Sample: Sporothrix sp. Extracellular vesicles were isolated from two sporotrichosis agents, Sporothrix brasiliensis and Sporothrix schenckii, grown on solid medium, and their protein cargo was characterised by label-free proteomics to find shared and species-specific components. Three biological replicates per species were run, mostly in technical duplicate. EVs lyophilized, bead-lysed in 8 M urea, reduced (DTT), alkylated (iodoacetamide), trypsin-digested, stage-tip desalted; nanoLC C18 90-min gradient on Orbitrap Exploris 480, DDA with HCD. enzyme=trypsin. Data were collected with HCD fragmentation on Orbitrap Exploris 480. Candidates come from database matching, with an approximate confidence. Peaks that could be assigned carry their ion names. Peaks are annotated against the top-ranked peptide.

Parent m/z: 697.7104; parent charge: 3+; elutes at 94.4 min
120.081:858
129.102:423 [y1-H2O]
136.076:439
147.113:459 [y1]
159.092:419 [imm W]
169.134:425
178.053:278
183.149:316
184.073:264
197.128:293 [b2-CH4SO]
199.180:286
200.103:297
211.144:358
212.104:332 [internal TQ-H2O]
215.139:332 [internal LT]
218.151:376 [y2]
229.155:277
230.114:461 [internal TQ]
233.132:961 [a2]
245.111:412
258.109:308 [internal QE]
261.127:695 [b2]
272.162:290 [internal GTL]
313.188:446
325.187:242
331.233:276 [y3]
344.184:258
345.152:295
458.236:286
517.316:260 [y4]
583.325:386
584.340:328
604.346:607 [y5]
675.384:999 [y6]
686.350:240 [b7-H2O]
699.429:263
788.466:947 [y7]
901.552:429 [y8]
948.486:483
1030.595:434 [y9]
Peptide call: M(ox)LTAGTLAGTQELLASWLAK
Match confidence: almost certain, 99%
Theoretical neutral mass: 2090.1082 Da; Precursor error: +0.6 ppm; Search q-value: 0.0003; Residues whose order the peaks leave open: M1-L2, T3-Q11